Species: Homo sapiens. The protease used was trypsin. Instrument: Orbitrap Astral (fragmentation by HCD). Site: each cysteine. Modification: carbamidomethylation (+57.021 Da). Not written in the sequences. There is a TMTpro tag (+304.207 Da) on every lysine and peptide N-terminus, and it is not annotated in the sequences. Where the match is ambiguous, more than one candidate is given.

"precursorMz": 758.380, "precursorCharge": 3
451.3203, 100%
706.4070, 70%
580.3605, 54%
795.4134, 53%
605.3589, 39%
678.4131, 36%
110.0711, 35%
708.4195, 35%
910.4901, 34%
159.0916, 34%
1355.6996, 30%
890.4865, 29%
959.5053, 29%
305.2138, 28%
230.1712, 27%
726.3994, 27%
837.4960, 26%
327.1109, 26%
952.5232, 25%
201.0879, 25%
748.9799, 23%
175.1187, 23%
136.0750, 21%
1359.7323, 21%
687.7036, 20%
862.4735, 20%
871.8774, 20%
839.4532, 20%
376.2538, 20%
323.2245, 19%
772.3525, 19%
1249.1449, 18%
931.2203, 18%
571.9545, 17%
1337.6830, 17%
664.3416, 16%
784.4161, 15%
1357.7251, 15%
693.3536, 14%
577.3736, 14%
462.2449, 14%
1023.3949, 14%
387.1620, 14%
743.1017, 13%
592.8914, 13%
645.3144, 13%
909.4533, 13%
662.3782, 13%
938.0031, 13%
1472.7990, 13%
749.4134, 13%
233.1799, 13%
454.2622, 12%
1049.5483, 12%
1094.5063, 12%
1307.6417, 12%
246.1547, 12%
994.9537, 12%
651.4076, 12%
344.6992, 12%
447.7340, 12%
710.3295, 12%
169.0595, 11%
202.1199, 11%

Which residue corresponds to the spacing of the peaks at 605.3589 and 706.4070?
For a gap of 101.0481, the match is threonine (T), with residue mass 101.0477.

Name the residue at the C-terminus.
It is lysine (K).

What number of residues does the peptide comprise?
15 residues in total.

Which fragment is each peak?
  451.3203 y1
  580.3605 y2
  651.4076 y3
  708.4195 y4
  376.2538 b1
  605.3589 b3
  706.4070 b4
  890.4865 b6
  1307.6417 b9
  577.3736 a3
  678.4131 a4
  159.0916 imm W
  305.2138 intact tag

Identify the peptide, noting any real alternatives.
ATQTPSCWAEEGAEK, secure

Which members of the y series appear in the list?
y1, y2, y3 and y4.

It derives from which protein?
Glucocorticoid-induced transcript 1 protein (GLCCI1, Q86VQ1), residues 201 to 215.

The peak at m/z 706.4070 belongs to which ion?
m/z 706.4070 is identified as b4, representing the first 4 residues (ATQT), charge 1+.